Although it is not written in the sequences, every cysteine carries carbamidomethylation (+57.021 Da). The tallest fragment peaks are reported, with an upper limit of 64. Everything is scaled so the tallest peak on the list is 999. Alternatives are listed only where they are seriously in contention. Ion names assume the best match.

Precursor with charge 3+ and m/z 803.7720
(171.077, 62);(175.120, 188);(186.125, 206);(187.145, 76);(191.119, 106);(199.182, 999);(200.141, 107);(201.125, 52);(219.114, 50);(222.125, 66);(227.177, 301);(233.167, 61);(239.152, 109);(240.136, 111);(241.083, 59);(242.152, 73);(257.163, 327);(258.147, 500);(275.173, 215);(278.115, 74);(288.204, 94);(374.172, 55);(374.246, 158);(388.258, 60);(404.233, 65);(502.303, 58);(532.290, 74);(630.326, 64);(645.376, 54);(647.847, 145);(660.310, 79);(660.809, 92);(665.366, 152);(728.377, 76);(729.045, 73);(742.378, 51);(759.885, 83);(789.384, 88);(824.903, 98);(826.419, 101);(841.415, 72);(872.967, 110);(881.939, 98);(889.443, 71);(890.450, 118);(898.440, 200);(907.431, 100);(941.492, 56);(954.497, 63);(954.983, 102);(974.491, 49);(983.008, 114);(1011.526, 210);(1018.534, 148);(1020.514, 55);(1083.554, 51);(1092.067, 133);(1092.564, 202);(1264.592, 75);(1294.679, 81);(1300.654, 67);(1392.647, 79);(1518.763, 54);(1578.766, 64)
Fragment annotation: 186.125 = internal-GK | 191.119 = internal-FA-CO | 199.182 = a2 | 201.125 = internal-LS | 219.114 = internal-FA | 227.177 = b2 | 242.152 = internal-QL | 257.163 = y2-H2O | 258.147 = y2-NH3 | 275.173 = y2 | 278.115 = internal-YN | 374.246 = b3 | 388.258 = y3 | 404.233 = internal-FAGK | 502.303 = b5 | 647.847 = y11²⁺ | 665.366 = y5 | 728.377 = y19³⁺ | 826.419 = y14²⁺ | 872.967 = b16²⁺ | 881.939 = y15-NH3²⁺ | 890.450 = y15²⁺ | 954.497 = b17²⁺ | 974.491 = y17-NH3²⁺ | 983.008 = y17²⁺ | 1011.526 = b18²⁺ | 1018.534 = y18²⁺ | 1083.554 = y19-NH3²⁺ | 1092.067 = y19²⁺ | 1092.564 = y19²⁺ 13C | 1294.679 = y11
Candidate sequences:
* LIFAGKQLEDGRTLSDYNIQK - near certain, 99%
PTMs: none
Molecular formula: C107H173N29O34
Error: +10.0 ppm
Bond coverage: 11 of 20
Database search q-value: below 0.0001
Neutral mass: 2408.294 Da

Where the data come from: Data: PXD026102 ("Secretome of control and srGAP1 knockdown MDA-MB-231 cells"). Organism(s): Homo sapiens. Conditions of this sample: strain: MDA-MB-231; material: conditioned medium (secretome); health: breast cancer; time: 48 h conditioning. Proteins were cut into peptides with trypsin. Instrument used: Q Exactive HF.